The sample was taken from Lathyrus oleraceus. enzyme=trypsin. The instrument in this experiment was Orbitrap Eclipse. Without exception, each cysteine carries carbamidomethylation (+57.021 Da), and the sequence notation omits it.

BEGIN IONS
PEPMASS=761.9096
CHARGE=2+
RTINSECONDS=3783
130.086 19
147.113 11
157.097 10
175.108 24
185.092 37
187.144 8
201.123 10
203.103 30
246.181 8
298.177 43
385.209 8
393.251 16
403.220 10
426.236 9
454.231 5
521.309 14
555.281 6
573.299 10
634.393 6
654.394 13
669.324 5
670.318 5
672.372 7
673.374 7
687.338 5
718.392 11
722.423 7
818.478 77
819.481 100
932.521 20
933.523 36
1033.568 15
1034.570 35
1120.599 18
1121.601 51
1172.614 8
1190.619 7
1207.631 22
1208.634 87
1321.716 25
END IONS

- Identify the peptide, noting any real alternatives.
  TTLSSTNPSLQFVK [very strong, 99%]

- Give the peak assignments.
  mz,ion
818.478,y7
298.177,b3-H2O
185.092,b2-H2O
203.103,b2
175.108,a2
1207.631,y11
932.521,y8
130.086,y1-NH3
1120.599,y10
393.251,y3
1033.568,y9
521.309,y4
147.113,y1
201.123,internal LS
573.299,internal PSLQF
403.220,b4
426.236,internal PSLQ
246.181,y2
385.209,b4-H2O
672.372,internal PSLQFV
634.393,y5
687.338,b7-H2O

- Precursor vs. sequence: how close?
  Theoretical m/z = 761.9092, thus error = +0.5 ppm.

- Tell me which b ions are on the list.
  b2 and b4.

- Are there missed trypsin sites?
  None present.

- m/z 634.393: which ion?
  That peak, m/z 634.393, is y5: the last 5 residues (LQFVK), charge 1+.